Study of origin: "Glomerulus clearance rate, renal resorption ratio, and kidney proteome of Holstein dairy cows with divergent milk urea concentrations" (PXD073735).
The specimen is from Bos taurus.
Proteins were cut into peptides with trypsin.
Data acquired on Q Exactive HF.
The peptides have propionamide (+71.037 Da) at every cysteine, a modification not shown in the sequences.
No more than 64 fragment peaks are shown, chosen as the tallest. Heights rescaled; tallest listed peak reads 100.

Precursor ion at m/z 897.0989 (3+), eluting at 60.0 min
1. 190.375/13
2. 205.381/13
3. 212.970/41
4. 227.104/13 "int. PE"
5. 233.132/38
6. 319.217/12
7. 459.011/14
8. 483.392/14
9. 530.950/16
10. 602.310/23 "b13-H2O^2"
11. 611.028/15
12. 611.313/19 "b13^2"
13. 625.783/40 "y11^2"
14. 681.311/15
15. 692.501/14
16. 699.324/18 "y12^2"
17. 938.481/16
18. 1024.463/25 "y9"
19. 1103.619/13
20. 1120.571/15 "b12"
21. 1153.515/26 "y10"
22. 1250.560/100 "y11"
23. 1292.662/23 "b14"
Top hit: AAAQAAGIHDTITAFPEGYDTQVGER (confidence 0.60)
Neutral mass: 2688.275 Da